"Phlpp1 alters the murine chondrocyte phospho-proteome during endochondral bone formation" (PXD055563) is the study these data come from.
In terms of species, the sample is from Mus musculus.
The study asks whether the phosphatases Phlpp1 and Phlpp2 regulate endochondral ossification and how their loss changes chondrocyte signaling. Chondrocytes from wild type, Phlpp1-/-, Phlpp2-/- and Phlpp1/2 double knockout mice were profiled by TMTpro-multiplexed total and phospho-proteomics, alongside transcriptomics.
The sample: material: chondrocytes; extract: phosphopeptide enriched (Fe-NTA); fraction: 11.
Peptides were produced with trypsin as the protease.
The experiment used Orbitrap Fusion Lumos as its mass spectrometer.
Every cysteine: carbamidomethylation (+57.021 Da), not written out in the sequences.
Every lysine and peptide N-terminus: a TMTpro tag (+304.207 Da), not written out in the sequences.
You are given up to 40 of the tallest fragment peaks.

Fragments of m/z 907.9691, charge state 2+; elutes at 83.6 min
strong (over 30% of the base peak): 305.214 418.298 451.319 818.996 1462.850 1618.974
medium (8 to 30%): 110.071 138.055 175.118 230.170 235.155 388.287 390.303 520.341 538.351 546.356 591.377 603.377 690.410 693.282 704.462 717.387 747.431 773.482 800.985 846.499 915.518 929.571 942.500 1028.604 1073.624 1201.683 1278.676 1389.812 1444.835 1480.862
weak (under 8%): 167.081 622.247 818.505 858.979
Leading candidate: LQGSGVS[Phospho]LAS[Phospho]K - 0.99
Modified residues: phosphorylation on S7 and phosphorylation on S10 | Calculated monoisotopic mass: 1813.9237 Da | Backbone bonds with an ion: 7 of 10 | Protein: AHNAK nucleoprotein (Ahnak, E9Q616)
Fragment matches: intact tag = 305.214, a1 = 390.303, b1 = 418.298, y1 = 451.319, y2-H3PO4 = 520.341, b2 = 546.356, y3-H3PO4 = 591.377, b3 = 603.377, b4 = 690.410, y4-H3PO4 = 704.462, b5 = 747.431, a6 = 818.505, b6 = 846.499, p-H3PO4++ = 858.979, b7-H3PO4 = 915.518, b8-H3PO4 = 1028.604